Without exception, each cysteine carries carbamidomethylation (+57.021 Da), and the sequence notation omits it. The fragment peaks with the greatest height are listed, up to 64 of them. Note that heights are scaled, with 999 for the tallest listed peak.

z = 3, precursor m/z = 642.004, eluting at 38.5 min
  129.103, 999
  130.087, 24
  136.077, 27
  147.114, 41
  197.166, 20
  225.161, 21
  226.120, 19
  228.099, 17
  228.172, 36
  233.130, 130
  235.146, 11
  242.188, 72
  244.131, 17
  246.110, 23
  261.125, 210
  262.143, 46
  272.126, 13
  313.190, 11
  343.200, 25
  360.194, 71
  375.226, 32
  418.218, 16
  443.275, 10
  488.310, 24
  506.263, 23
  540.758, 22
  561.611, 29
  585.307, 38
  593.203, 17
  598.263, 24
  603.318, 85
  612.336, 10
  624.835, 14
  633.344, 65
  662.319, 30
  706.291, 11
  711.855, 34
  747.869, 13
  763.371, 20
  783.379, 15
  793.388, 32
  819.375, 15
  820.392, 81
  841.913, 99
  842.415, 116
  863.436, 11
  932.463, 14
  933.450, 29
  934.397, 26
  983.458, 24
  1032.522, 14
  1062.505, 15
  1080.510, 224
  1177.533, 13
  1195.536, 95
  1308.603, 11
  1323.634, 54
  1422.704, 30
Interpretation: LKPYVKDPYGCDLLDK, confident, 99%
Molecular formula: C88H138N20O26S
Theoretical neutral mass: 1922.9812 Da
Backbone bonds with an ion: 13 of 15
Protein match: Cyclin-dependent kinase 9 (LOC113505617, A0A7E5WUI6)
Protein positions: 306-321
Residues the ladder does not order: L1-K2, C11-D12
Fragment assignments: {"129.103": "y1-18", "130.087": "y1-17", "136.077": "imm Y", "147.114": "y1", "225.161": "b2-17", "242.188": "b2", "244.131": "y2-18", "262.143": "y2", "343.200": "internal VKD", "360.194": "internal PYV", "375.226": "y3", "488.310": "y4", "506.263": "internal YVKD", "540.758": "y9^2", "561.611": "y14^3", "593.203": "internal PYGCD", "603.318": "internal PYVKD", "662.319": "y11^2", "706.291": "internal PYGCDL", "711.855": "y12^2", "763.371": "y6", "793.388": "y13^2", "820.392": "y7", "841.913": "y14^2", "842.415": "y14^2 13C", "983.458": "y8", "1062.505": "y9-18", "1080.510": "y9", "1177.533": "y10-18", "1195.536": "y10", "1323.634": "y11", "1422.704": "y12"}

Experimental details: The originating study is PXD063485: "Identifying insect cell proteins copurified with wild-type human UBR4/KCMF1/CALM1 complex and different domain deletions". The sample was taken from Trichoplusia ni. Sample conditions: strain: High Five cells; material: purified recombinant human UBR4/KCMF1/CALM1 complex with copurified insect proteins; extract: HisTrap affinity and size-exclusion purification. Enzyme used for proteolysis: trypsin. Acquired on Orbitrap Exploris 480 with HCD.